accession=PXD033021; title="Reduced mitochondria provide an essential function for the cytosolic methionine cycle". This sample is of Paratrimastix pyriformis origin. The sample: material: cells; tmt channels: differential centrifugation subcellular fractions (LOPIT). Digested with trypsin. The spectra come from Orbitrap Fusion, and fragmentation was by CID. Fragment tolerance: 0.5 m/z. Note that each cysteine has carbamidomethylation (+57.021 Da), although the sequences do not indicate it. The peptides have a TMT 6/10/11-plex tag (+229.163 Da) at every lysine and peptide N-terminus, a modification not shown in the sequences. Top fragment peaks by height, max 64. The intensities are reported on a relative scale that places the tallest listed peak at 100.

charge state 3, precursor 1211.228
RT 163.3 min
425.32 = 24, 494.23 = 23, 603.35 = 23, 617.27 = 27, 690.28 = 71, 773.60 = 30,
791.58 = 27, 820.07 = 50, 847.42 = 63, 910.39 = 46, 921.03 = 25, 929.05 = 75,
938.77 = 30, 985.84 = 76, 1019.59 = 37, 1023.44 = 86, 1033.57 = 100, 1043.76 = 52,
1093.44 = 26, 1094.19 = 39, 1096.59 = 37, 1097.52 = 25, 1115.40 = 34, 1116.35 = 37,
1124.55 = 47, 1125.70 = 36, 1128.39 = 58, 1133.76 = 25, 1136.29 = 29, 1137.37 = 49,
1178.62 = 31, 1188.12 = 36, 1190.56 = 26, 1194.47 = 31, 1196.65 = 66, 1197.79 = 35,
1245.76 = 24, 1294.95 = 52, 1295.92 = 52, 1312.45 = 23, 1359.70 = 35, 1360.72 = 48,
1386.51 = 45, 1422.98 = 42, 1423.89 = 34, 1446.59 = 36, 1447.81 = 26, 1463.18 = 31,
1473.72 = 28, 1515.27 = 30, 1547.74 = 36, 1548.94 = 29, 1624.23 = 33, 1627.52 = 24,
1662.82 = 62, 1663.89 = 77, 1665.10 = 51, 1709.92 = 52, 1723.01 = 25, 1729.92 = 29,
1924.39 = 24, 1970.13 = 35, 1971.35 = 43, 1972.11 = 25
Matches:
1) YEDSADLTGLQDTAFIDTSYYDDLSEGLER (probable, 90%)
PTMs: only the fixed ones
Chemical formula: C155[13C]4H236N35[15N]O61
Calculated monoisotopic mass: 3630.6576 Da
Bond coverage: 13 of 29
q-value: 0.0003
Precursor neutral mass: 3630.662 Da
Assigned peaks: 1033.57 [y9], 1023.44 [b7], 1663.89 [y14 isotope], 985.84 [b16^2], 929.05 [b15^2], 690.28 [y6], 1196.65 [y10], 1662.82 [y14], 1128.39 [b19-18^2], 1709.92 [b14], 1137.37 [b19^2], 1124.55 [b8], 910.39 [b6], 1547.74 [y13], 1446.59 [y12], 1125.70 [b8 isotope], 1359.70 [y11], 1197.79 [y10 isotope], 1970.13 [b16], 1515.27 [b25^2], 1093.44 [b18^2], 1245.76 [y22-18^2], 603.35 [y5], 494.23 [a2]